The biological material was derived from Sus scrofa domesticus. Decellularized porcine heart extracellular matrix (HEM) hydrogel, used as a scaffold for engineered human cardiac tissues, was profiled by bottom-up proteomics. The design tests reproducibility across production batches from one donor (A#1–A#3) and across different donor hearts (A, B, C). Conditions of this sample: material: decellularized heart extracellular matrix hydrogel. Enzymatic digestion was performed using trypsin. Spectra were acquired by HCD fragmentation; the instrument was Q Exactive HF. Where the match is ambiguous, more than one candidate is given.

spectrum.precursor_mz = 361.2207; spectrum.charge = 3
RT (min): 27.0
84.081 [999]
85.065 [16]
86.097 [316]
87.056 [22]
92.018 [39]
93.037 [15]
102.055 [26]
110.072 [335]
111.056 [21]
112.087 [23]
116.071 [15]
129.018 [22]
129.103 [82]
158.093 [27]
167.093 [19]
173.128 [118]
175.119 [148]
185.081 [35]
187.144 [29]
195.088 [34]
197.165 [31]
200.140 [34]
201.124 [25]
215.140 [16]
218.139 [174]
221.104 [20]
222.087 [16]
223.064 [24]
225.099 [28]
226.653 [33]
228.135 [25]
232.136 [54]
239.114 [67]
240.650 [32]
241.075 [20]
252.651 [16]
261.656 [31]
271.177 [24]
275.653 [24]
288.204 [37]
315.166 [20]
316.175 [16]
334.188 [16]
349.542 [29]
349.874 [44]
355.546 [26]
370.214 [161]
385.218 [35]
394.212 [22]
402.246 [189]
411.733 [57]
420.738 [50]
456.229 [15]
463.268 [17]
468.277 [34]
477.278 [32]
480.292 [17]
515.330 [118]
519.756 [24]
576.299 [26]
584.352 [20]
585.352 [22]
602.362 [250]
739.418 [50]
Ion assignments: 175.119 = y1 | 288.204 = y2 | 402.246 = y3 | 515.330 = y4 | 602.362 = y5 | 739.418 = y6 | 370.214 = y6^2 | 420.738 = y7^2 | 477.278 = y8^2 | 480.292 = b4 | 240.650 = b4^2 | 158.093 = y1-17 | 271.177 = y2-17 | 385.218 = y3-17 | 584.352 = y5-18 | 411.733 = y7-18^2 | 468.277 = y8-18^2 | 463.268 = b4-17 | 232.136 = b4-17^2 | 275.653 = b5-17^2 | 355.546 = precursor-17^3 | 173.128 = int(SL-28) | 187.144 = int(LT-28) | 200.140 = int(LN-28) | 201.124 = int(SL) | 215.140 = int(LT) | 221.104 = int(TH-18) | 225.099 = int(HS) | 228.135 = int(LN) | 239.114 = int(TH) | 315.166 = int(SLN) | 84.081 = imm. K-17 | 86.097 = imm. L/I | 87.056 = imm. N | 110.072 = imm. H | 112.087 = imm. R-17
Proposed peptide: KLTHSLNIR
Match probability: 99%
Molecular formula: C47H84N16O13 | Precursor error: -0.1 ppm | Bond coverage: 8 of 8 | Measured neutral mass: 1080.640 Da